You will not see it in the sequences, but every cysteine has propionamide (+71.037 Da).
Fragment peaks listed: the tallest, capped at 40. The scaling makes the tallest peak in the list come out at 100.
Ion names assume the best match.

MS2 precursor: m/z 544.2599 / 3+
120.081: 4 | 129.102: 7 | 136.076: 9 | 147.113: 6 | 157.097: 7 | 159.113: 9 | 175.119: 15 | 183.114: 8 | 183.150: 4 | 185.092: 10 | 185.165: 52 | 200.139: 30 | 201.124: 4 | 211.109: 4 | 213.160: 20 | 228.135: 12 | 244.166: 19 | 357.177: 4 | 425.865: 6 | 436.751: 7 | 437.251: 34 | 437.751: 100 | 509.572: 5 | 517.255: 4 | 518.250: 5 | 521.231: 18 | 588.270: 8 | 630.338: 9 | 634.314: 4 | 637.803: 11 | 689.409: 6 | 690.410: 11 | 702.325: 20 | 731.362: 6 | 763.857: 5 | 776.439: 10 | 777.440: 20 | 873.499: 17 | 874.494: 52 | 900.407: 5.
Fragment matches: none made
Proposed peptides: unknown
Measured neutral mass: 1629.758 Da

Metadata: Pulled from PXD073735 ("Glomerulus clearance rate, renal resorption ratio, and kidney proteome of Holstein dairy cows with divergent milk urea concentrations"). organism=Bos taurus. Sample conditions: strain: German Holstein; material: kidney cortex and medulla; medium: total mixed ration, 15% crude protein. Proteins were cut into peptides with trypsin. Data were collected on Q Exactive HF.